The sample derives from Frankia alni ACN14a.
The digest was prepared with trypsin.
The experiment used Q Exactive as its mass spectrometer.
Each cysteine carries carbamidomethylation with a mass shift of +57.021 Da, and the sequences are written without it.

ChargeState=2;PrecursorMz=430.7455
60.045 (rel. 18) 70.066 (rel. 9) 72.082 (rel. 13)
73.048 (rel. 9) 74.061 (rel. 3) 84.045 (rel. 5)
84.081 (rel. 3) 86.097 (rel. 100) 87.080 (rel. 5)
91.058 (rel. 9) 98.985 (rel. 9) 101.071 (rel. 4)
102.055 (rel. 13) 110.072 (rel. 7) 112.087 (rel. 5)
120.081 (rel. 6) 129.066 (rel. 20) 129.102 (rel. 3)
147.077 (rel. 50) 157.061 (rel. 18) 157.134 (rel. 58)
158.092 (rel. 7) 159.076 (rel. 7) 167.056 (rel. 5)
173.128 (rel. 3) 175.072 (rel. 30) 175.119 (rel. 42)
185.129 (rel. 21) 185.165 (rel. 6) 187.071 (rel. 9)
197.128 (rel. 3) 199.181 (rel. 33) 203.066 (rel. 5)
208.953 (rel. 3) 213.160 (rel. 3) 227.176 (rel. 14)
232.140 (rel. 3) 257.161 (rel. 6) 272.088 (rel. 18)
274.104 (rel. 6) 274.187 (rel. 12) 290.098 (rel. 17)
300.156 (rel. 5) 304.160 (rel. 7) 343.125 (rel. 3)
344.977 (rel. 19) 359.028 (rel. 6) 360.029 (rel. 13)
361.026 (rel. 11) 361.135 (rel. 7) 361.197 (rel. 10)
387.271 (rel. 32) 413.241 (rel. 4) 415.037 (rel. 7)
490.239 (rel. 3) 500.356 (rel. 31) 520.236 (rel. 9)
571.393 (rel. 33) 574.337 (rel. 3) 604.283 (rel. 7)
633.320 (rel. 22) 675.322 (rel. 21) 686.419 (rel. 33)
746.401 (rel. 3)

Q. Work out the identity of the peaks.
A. 175.119 -> y1 +R | 274.187 -> y2 +V | 387.271 -> y3 +I | 500.356 -> y4 +L | 571.393 -> y5 +A | 686.419 -> y6 +D | 175.072 -> b2 +SS | 290.098 -> b3 +D | 361.135 -> b4 +A | 158.092 -> y1-NH3 | 257.161 -> y2-NH3 | 157.061 -> b2-H2O | 272.088 -> b3-H2O | 343.125 -> b4-H2O | 60.045 -> a1 | 147.077 -> a2 | 157.134 -> int. AL-CO | 159.076 -> int. DA-CO | 185.129 -> int. AL | 185.165 -> int. IV-CO | 187.071 -> int. DA | 199.181 -> int. LI-CO | 203.066 -> int. SD | 213.160 -> int. IV | 227.176 -> int. LI | 274.104 -> int. SDA | 300.156 -> int. DAL | 413.241 -> int. DALI | 72.082 -> imm. V | 86.097 -> imm. L/I | 112.087 -> imm. R-NH3

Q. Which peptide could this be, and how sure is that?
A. SSDALIVR
Match confidence: confident, 99%

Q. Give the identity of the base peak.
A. Peak at m/z 86.097, assigned imm. L/I: the immonium ion of leucine or isoleucine.

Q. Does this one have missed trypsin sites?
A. Missed cleavages: none.

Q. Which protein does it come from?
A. Large ribosomal subunit protein uL2 (rplB, Q0RRR8), residues 262 to 269.

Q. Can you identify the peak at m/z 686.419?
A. m/z 686.419 = y6; the last 6 residues (DALIVR), charge 1+.